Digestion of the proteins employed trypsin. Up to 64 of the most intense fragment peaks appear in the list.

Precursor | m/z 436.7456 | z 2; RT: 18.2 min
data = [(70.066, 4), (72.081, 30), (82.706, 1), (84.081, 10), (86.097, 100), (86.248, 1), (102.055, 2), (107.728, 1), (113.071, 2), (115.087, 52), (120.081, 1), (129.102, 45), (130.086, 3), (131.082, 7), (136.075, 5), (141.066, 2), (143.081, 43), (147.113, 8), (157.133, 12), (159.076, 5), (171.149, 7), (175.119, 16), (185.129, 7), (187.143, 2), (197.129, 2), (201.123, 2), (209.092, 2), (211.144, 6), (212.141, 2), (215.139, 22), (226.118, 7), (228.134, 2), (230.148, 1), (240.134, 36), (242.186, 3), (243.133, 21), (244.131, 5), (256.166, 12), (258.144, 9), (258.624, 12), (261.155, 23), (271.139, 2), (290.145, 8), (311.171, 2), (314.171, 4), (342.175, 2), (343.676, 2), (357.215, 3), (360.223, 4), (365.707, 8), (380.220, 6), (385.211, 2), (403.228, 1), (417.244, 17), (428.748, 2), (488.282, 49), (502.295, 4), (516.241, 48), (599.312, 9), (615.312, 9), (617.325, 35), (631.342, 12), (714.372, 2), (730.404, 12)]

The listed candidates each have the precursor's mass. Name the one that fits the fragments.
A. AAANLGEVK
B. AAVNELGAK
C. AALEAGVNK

(C)
Matched b and y ions by option: 4 for A, 5 for B and 11 for C.

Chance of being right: 99%
Peak labels: 86.097 imm L/I, 115.087 a(2), 488.282 y(5), 129.102 y(1)-H2O, 143.081 b(2), 617.325 y(6), 72.081 imm V, 261.155 y(2), 215.139 internal-LE-CO, 243.133 internal-LE, 417.244 y(4), 730.404 y(7), 256.166 b(3), 157.133 internal-AL-CO, 84.081 imm K-NH3, 599.312 y(6)-H2O, 365.707 y(7)²⁺, 147.113 y(1), 185.129 internal-AL, 244.131 y(2)-NH3, 314.171 internal-ALE, 360.223 y(3), 130.086 y(1)-NH3, 228.134 internal-AGV, 342.175 internal-AGVN, 102.055 imm E, 385.211 b(4), 271.139 internal-GVN
Looks chimeric with: GTVVPEDR, charge 2, m/z 436.73; its peaks: 159.076 b(2), 175.119 y(1), 258.144 b(3), 290.145 y(2), 357.215 b(4), 516.241 y(4), 615.312 y(5), 714.372 y(6)